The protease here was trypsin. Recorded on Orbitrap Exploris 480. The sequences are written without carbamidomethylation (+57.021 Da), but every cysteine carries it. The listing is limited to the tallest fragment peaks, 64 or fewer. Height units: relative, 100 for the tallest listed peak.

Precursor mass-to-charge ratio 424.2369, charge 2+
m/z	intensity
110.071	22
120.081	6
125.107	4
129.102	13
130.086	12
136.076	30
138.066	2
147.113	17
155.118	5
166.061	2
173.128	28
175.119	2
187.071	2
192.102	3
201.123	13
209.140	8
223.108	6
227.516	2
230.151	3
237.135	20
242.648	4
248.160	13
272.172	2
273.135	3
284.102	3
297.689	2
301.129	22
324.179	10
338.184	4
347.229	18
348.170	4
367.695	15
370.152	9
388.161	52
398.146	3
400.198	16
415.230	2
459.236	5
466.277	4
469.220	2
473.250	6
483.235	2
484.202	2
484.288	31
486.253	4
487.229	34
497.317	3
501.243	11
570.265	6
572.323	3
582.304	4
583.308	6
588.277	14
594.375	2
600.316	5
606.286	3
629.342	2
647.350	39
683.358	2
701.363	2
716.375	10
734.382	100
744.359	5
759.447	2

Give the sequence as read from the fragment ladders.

Taking the precursor at m/z 424.2369 with its charge of 2+, we get a neutral mass of 846.459 Da.

y ions read from the C-terminal end; the starting point is water plus a proton (19.018):
y1 147.113: +128.095 = K
y2 248.160: +101.047 = T
y3 347.229: +99.069 = V
y4 484.288: +137.059 = H
y5 647.350: +163.062 = Y
y6 734.382: +87.032 = S
Interval from the last y ion to the full peptide (MH+): 113.08 = L/I

b-ion ladder, read starting at the N-terminus, from a single proton (1.007):
b2 201.123: +200.116 = possibly L/I + S, or T + V (order not shown)
b4 501.243: +300.120 = possibly H + Y, or N + W (order not shown)
b5 600.316: +99.073 = V
b6 701.363: +101.047 = T
Beyond the last b ion, up to the whole peptide (MH+, less water): 128.09 = K

Record: peptide LSYHVTK, matched; mass 846.460 Da, calculated. The ladders do not distinguish L from I.

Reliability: very high
Fragment ions: 147.113 is y1 | 248.160 is y2 | 347.229 is y3 | 484.288 is y4 | 242.648 is y4++ | 647.350 is y5 | 324.179 is y5++ | 734.382 is y6 | 367.695 is y6++ | 201.123 is b2 | 501.243 is b4 | 600.316 is b5 | 701.363 is b6 | 129.102 is y1-H2O | 130.086 is y1-NH3 | 230.151 is y2-H2O | 466.277 is y4-H2O | 629.342 is y5-H2O | 716.375 is y6-H2O | 483.235 is b4-H2O | 582.304 is b5-H2O | 683.358 is b6-H2O | 173.128 is a2 | 473.250 is a4 | 572.323 is a5 | 415.230 is p-H2O++ | 209.140 is int(HV-CO) | 237.135 is int(HV) | 273.135 is int(YH-CO) | 301.129 is int(YH) | 338.184 is int(HVT) | 370.152 is int(SYH-H2O) | 388.161 is int(SYH) | 400.198 is int(YHV) | 487.229 is int(SYHV) | 110.071 is Imm-H | 136.076 is Imm-Y